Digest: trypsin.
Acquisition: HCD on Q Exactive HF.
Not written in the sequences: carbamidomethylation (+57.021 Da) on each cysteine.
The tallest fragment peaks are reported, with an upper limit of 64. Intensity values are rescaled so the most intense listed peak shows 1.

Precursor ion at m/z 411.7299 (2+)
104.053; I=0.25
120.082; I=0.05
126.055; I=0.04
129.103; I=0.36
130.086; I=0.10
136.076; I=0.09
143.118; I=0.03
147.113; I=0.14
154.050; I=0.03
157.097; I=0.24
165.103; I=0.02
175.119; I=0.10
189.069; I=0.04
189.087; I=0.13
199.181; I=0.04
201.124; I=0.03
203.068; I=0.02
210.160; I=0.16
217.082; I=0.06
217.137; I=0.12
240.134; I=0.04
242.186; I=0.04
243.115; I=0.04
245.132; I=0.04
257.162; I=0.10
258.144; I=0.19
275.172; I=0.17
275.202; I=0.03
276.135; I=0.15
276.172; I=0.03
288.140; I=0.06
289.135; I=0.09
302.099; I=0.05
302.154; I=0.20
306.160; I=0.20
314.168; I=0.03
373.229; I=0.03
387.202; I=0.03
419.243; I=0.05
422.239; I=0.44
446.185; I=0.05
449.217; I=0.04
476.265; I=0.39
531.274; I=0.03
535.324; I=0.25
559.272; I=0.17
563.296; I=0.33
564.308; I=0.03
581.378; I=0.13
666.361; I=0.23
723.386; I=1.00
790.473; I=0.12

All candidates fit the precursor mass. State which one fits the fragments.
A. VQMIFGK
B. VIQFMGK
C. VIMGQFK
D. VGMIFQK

D

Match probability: 99%
Labelled peaks:
imm(M): 104.053
imm(F): 120.082
a(2): 129.103
y(1)-17: 130.086
y(1): 147.113
b(2): 157.097
internal GM: 189.069
internal MI-28: 217.137
internal MI: 245.132
y(2)-18: 257.162
y(2)-17: 258.144
y(2): 275.172
internal FQ: 276.135
b(3): 288.140
internal GMI: 302.154
y(3): 422.239
y(4): 535.324
y(5): 666.361
y(6): 723.386
Likely also present: IKDSDLSGIMR (3+), giving y(1) 175.119, b(2) 242.186, y(2) 306.160, y(3) 419.243, y(4) 476.265, b(5) 559.272, y(5) 563.296